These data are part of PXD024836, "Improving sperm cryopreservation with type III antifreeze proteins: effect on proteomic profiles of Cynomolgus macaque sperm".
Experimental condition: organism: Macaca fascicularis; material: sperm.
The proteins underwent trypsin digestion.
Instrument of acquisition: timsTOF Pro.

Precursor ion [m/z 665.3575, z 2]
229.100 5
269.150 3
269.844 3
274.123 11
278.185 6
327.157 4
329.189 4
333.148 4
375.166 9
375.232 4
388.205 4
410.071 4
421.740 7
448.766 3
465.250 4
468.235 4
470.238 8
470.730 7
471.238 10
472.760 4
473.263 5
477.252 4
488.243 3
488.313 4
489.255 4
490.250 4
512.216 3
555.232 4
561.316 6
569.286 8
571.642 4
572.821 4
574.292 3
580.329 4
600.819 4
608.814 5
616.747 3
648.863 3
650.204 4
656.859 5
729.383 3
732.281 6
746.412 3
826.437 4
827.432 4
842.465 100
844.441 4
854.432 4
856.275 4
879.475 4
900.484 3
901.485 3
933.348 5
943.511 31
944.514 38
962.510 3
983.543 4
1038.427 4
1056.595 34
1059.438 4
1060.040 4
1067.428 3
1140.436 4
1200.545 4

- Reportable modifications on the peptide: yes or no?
  Yes, the peptide has carbamidomethylation on C2.

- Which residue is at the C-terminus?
  Arginine, R.

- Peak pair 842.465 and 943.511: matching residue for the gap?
  Gap 101.046: threonine (T), residue mass 101.048.

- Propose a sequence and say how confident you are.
  LC(+57.02)ITPQELLSR
P(correct): 0.99

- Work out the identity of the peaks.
  375.232 is y3, 488.313 is y4, 842.465 is y7, 421.740 is y7^2+, 943.511 is y8, 1056.595 is y9, 608.814 is y10^2+, 274.123 is b2, 470.238 is b4-18, 375.166 is int. C(+57.02)IT

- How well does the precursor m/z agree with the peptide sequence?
  Theory gives m/z 665.3634; the error is then -8.8 ppm.

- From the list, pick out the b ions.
  b2.

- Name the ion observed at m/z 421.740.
  The identity of the m/z 421.740 peak is y7^2+: the last 7 residues (PQELLSR), charge 2+.

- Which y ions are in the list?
  y3, y4, y7, y8, y9 and y10.